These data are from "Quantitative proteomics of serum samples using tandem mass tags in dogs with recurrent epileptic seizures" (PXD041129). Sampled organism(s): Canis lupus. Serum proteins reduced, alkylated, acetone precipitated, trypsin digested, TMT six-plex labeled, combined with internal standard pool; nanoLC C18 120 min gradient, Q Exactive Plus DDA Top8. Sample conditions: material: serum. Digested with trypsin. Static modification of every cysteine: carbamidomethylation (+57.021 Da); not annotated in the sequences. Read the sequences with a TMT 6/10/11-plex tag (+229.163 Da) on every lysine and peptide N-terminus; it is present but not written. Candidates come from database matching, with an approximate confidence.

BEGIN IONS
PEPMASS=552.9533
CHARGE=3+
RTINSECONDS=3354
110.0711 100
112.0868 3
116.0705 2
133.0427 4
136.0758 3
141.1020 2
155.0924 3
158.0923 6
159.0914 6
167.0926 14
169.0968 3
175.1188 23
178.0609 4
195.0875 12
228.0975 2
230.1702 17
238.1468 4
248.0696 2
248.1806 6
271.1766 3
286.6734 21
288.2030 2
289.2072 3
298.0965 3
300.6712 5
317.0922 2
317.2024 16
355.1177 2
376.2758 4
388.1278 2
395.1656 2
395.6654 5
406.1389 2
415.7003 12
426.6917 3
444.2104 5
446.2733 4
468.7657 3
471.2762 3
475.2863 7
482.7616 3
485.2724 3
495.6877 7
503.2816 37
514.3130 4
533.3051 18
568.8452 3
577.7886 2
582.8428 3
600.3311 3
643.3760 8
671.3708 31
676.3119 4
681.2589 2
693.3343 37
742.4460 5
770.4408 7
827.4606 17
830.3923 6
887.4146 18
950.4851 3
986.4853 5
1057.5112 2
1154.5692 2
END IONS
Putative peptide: SWPAVGHCSSALR
Reliability: 0.99
Formula: C69[13C]4H114N21[15N]O20S | Calculated monoisotopic mass: 1655.8405 Da | Explained intensity: 83% | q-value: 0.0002 | Order not fixed by the main ion series: S10-A11
Explained peaks: 110.0711 immonium H, 112.0868 immonium R-NH3, 133.0427 immonium C(cam), 141.1020 internal PA-CO, 158.0923 y1-NH3, 159.0914 immonium W, 167.0926 internal GH-CO, 169.0968 internal PA, 175.1188 y1, 195.0875 internal GH, 230.1702 tag ion, 248.0696 internal CS, 271.1766 y2-NH3, 288.2030 y2, 289.2072 a1, 298.0965 internal HC, 317.2024 b1, 355.1177 internal GHC, 406.1389 internal CSSA, 415.7003 y7^2, 444.2104 y8^2, 446.2733 y4, 475.2863 a2, 482.7616 b7^2, 485.2724 b2-H2O, 503.2816 b2, 533.3051 y5, 577.7886 y11^2, 600.3311 b3, 643.3760 a4, 671.3708 b4, 676.3119 y6-NH3, 693.3343 y6, 742.4460 a5, 770.4408 b5, 827.4606 b6, 830.3923 y7, 887.4146 y8, 986.4853 y9, 1057.5112 y10, 1154.5692 y11